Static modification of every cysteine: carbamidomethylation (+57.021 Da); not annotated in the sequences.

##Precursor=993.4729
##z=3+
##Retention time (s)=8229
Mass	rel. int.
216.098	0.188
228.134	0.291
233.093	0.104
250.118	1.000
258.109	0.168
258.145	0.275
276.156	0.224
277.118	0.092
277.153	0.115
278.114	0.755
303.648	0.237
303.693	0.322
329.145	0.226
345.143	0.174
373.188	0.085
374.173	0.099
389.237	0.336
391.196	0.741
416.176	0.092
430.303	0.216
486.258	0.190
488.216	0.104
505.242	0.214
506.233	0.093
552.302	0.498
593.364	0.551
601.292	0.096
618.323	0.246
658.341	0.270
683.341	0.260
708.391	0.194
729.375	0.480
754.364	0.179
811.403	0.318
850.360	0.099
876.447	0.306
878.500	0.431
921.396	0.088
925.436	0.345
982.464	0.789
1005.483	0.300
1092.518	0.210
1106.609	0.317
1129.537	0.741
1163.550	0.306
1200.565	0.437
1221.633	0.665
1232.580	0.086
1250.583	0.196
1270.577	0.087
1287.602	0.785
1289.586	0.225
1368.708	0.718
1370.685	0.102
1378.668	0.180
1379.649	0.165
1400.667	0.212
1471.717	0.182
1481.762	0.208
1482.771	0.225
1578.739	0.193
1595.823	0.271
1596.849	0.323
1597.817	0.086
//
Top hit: KEDLTAAFESASQEALSAFGNGAMYLEK (confidence 0.99)
Error: -1.6 ppm; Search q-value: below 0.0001; Species: Streptococcus mutans; Measured neutral mass: 2977.397 Da; Order taken from the database: K1-E2, D3-L4, T5-A6, G22-A23, E27-K28
Fragment ions:
276.156	y2 +EK
389.237	y3 +L
552.302	y4 +Y
683.341	y5 +M
811.403	y7 +GA
925.436	y8 +N
982.464	y9 +G
1129.537	y10 +F
1200.565	y11 +A
1287.602	y12 +S
1400.667	y13 +L
1471.717	y14 +A
258.145	b2 +KE
486.258	b4 +DL
658.341	b6 +TA
729.375	b7 +A
876.447	b8 +F
1005.483	b9 +E
1092.518	b10 +S
1163.550	b11 +A
1250.583	b12 +S
1378.668	b13 +Q
754.364	b14++ +E
1578.739	b15 +A
1270.577	y12-NH3
1232.580	b12-H2O
216.098	SQ internal
258.109	QE internal
277.118	FE internal
277.153	YL internal
329.145	QEA internal
345.143	SQE internal
416.176	ASQE internal
Probably co-isolated: NYLNLFDIDGLDYGLIK (2+, m/z 993.52): b2 278.114, b3 391.196, y4 430.303, b4 505.242, y5 593.364, b5 618.323, y6 708.391, y8 878.500, y10 1106.609, y11 1221.633, y12 1368.708, y14 1595.823

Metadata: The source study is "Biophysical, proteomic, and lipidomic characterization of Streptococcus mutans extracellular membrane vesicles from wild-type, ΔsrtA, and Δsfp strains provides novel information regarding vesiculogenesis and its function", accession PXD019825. The analysed material came from Streptococcus mutans serotype C. Conditions of this sample: material: cytoplasmic membrane; medium: Terleckyj defined medium; genotype: wild type. Digestion protease: trypsin. Tandem mass spectra were obtained on Q Exactive HF.